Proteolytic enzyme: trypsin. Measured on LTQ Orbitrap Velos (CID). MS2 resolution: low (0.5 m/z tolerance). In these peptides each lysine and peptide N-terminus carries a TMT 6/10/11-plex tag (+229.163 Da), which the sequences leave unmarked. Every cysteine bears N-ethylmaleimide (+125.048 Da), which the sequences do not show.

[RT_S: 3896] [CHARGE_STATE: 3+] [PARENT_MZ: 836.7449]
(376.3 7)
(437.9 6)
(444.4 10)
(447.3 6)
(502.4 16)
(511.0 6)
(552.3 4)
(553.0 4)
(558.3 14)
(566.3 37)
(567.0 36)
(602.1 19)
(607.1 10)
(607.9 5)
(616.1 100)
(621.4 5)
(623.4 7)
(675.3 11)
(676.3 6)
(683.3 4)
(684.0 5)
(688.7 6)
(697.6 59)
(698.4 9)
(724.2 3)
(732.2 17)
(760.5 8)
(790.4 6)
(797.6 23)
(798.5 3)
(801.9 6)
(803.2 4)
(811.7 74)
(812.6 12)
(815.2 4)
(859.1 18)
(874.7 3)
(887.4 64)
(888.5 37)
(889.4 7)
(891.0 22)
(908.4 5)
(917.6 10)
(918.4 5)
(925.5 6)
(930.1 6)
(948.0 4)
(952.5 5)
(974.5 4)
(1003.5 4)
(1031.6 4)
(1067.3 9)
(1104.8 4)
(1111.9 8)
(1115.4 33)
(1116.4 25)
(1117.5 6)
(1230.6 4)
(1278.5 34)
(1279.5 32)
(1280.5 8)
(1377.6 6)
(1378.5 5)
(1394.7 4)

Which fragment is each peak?
376.3 → y1 +K
447.3 → y2 +A
675.3 → y3 +C
790.4 → y4 +D
887.4 → y5 +P
444.4 → y5^2
1115.4 → y6 +C
558.3 → y6^2
1278.5 → y7 +Y
1377.6 → y8 +V
623.4 → b3 +FVF
760.5 → b4 +H
437.9 → b5^2 +N
1003.5 → b6 +E
502.4 → b6^2
566.3 → b7^2 +Q
1230.6 → b8 +V
616.1 → b8^2
697.6 → b9^2 +Y
811.7 → b10^2 +C
917.6 → b12^2 +PD
1031.6 → b13^2 +C
1067.3 → b14^2 +A
607.1 → b8-H2O^2
676.3 → y3 isotope
888.5 → y5 isotope
1116.4 → y6 isotope
1279.5 → y7 isotope
1378.5 → y8 isotope

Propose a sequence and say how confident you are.
FVFHNEQVYCPDCAK
Match probability: 99%

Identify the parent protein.
Four and a half LIM domains protein 1 (Fhl1, P97447), residues 264 to 278.